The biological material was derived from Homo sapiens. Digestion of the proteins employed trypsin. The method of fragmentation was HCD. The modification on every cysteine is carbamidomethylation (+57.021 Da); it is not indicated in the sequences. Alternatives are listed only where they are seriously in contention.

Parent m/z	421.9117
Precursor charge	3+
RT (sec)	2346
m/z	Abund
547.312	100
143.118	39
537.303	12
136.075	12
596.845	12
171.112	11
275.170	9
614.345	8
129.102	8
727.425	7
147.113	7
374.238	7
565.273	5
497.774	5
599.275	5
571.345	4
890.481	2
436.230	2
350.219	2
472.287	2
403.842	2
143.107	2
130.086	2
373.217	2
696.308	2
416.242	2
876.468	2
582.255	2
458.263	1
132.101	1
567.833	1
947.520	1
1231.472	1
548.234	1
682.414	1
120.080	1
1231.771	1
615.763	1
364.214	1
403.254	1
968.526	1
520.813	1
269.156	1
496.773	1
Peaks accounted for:
ion	m/z
y(1) +K	147.113
y(3) +GA	275.170
y(4) +V	374.238
y(5) +Y	537.303
y(5)^2	269.156
y(9)^2	497.774
y(10)^2 +V	547.312
y(11)^2 +V	596.845
b(2) +AV	171.112
b(6)	614.345
b(7) +I	727.425
b(7)^2	364.214
b(8) +Y	890.481
y(1)-H2O	129.102
y(1)-NH3	130.086
a(2)	143.118
p-NH3^3	416.242
imm Y	136.075
Possible peptides: {"AVVRMGIYVGAK": "high, 99%"}
Formula: C57H98N16O14S
Precursor mass error: -2.9 ppm
Source protein: ATP-dependent 6-phosphofructokinase, platelet type (PFKP, Q01813)
Order taken from the database: R4-G6, G10-A11